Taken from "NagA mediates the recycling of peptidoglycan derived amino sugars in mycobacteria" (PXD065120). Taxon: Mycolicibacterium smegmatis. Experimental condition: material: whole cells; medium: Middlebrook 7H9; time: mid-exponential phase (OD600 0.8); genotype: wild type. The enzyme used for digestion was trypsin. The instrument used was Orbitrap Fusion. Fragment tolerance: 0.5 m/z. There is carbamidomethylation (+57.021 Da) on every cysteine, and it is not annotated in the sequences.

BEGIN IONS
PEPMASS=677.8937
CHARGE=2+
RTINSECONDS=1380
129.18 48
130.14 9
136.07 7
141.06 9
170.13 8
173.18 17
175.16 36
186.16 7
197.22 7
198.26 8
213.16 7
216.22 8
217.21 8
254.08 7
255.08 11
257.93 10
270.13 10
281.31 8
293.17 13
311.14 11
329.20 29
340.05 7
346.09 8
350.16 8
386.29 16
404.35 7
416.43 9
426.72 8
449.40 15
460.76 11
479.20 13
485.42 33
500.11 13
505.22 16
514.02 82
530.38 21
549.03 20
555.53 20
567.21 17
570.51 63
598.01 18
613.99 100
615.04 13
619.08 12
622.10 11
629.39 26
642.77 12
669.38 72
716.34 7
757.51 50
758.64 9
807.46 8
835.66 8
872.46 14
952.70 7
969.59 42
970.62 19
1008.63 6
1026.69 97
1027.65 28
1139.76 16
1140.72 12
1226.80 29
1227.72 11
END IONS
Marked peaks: 175.16 y1 +R, 416.43 y3 +QL, 530.38 y4 +N, 629.39 y5 +V, 757.51 y6 +K, 872.46 y7 +D, 969.59 y8 +P, 485.42 y8²⁺, 1026.69 y9 +G, 514.02 y9²⁺, 1139.76 y10 +I, 570.51 y10²⁺, 1226.80 y11 +S, 613.99 y11²⁺, 216.22 b2 +KS, 329.20 b3 +I, 386.29 b4 +G, 270.13 y2-H2O, 952.70 y8-NH3, 1008.63 y9-H2O, 198.26 b2-H2O, 807.46 b8-H2O, 669.38 parent-H2O²⁺, 758.64 y6 13C, 970.62 y8 13C, 1027.65 y9 13C, 1140.72 y10 13C, 1227.72 y11 13C
Sequence: KSIGPDKVNQLR
Assignment confidence: 0.99
Precursor mass error: -0.0 ppm
Explained intensity: 67%
Bonds covered: 10 of 11
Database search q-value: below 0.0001